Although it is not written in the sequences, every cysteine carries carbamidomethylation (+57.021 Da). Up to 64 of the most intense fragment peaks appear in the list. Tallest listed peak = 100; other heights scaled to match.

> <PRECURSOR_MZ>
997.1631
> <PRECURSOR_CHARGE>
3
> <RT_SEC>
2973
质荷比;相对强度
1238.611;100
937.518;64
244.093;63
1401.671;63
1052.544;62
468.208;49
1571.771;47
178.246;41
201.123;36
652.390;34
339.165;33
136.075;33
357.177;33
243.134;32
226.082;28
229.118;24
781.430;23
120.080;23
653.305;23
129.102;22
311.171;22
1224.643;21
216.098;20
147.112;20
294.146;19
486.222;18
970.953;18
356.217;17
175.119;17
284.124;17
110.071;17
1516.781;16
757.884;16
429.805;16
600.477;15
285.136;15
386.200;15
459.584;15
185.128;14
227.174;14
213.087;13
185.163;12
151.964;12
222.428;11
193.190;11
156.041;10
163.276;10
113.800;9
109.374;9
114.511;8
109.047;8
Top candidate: ENIEILYNTNTLGLYGEN(deam)GVEGAHLVR
Confidence: strong
Mods: deamidation on N18; Molecular formula: C131H205N35O45; Precursor error: -5.2 ppm; Organism: Prevotella intermedia; Precursor neutral mass: 2988.467 Da; Order taken from the database: E1-N2, I5-L12, G16-E17, G19-V20, G22-V26
Annotation:
- 110.07: imm. H
- 136.08: imm. Y
- 175.12: y1
- 201.12: int(VE-28)
- 216.10: a2
- 226.08: b2-18
- 227.17: int(IL)
- 229.12: int(VE)
- 243.13: int(IE)
- 244.09: b2
- 339.17: b3-18
- 356.22: int(IEI)
- 357.18: b3
- 386.20: int(NTLG)
- 468.21: b4-18
- 486.22: b4
- 652.39: y6
- 757.88: y14^2
- 781.43: y7
- 937.52: y9
- 1052.54: y10
- 1238.61: y12
- 1401.67: y13
- 1571.77: y15

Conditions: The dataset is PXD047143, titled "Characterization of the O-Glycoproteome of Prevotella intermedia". The sample was taken from Prevotella intermedia ATCC 25611 = DSM 20706. Sample details: strain: ATCC 25611. Proteins were cut into peptides with trypsin. The mass spectrometer used for acquisition was Orbitrap Fusion Lumos.